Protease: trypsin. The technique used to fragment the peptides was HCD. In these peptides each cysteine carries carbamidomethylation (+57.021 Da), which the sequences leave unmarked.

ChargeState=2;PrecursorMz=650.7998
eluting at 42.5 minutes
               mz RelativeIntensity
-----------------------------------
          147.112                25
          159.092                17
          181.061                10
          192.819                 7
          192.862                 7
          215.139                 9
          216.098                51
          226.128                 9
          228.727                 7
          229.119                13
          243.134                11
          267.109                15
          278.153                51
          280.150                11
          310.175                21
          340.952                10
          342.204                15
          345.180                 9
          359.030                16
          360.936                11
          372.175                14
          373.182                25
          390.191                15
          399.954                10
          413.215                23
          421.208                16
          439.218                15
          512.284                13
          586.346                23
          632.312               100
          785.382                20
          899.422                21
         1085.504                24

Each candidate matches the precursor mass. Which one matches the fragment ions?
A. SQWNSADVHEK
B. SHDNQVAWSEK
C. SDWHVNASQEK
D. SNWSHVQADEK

A. How many b and y ions does each candidate match? 7 for A, 1 for B, 1 for C and 2 for D.

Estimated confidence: almost certain
Peak assignments: {"147.112": "y(1)", "413.215": "y(3)", "512.284": "y(4)", "785.382": "y(7)", "899.422": "y(8)", "1085.504": "y(9)", "216.098": "b(2)", "159.092": "imm W"}